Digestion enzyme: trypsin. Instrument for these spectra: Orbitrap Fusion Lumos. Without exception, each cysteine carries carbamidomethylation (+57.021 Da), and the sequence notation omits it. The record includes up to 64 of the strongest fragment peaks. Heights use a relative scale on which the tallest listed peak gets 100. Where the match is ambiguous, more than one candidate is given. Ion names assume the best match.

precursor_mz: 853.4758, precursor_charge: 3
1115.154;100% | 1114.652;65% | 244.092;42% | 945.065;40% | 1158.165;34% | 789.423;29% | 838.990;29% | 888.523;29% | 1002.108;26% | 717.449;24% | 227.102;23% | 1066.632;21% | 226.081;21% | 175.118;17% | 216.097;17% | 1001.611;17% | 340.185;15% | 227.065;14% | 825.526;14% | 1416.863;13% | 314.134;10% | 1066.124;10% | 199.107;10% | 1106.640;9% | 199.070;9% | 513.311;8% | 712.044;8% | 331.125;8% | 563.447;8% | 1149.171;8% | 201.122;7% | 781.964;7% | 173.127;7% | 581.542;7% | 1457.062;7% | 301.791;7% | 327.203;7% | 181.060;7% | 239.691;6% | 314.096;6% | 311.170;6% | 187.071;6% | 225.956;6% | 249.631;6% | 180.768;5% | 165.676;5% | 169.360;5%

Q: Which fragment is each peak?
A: y(1) (175.118) | int. PE-CO (199.107) | a(2) (216.097) | b(2)-H2O (226.081) | b(2)-NH3 (227.065) | int. PE (227.102) | b(2) (244.092) | b(3)-NH3 (314.096) | int. ESP (314.134) | int. LVN (327.203) | b(3) (331.125) | int. PEI (340.185) | y(4) (513.311) | y(12)^2 (717.449) | y(13)^2 (781.964) | y(7) (825.526) | y(14)^2 (838.990) | y(15)^2 (888.523) | y(16)^2 (945.065) | y(17)^2 (1001.611) | y(17)^2 isotope (1002.108) | y(18)^2 (1066.124) | y(18)^2 isotope (1066.632) | y(19)^2 (1114.652) | y(19)^2 isotope (1115.154) | y(20)-H2O^2 (1149.171) | y(20)^2 (1158.165) | y(12)-NH3 (1416.863)

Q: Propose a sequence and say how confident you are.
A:
1) NESPEILVNEPLRIEALKPIQR | 99%

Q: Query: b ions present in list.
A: b2 and b3.

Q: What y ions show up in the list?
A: y1, y4, y7, y12, y13, y14, y15, y16, y17, y18, y19 and y20.

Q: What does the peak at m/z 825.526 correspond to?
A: It is y(7) at m/z 825.526: the last 7 residues (ALKPIQR), charge 1+.